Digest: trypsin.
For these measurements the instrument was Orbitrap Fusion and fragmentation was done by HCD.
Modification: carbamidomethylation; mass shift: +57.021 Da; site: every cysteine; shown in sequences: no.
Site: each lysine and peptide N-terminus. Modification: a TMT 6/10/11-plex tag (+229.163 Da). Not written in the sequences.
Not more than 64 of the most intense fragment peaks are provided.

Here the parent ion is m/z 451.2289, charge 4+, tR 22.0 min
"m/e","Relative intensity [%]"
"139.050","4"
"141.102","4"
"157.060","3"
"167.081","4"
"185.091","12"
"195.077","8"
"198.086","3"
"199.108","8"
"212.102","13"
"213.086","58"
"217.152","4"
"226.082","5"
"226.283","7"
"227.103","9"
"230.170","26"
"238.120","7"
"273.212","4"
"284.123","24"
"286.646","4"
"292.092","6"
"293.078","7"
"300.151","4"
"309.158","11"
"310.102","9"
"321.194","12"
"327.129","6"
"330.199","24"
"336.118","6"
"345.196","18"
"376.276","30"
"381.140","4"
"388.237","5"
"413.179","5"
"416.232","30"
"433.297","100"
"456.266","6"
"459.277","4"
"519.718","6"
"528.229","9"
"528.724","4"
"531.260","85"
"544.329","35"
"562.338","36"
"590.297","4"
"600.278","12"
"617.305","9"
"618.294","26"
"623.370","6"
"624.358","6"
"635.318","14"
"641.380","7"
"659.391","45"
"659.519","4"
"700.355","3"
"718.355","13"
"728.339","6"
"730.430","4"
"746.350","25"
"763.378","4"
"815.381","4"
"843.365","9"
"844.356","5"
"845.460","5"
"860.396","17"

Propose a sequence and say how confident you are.
DADSQNPDAPEGK
Confidence: very high, 99%

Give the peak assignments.
185.091 → int(PD-CO)
199.108 → int(PE-CO)
212.102 → int(NP)
213.086 → int(PD)
217.152 → y2^2
227.103 → int(PE)
230.170 → cleaved tag
284.123 → int(PDA)
321.194 → y4-H2O^2
327.129 → int(NPD)
330.199 → y4^2
345.196 → b1
376.276 → y1
388.237 → a2
416.232 → b2
433.297 → y2
531.260 → b3
544.329 → y3-H2O
562.338 → y3
590.297 → a4
600.278 → b4-H2O
618.294 → b4
641.380 → y4-H2O
659.391 → y4
718.355 → a5
728.339 → b5-H2O
730.430 → y5
746.350 → b5
843.365 → b6-NH3
845.460 → y6
860.396 → b6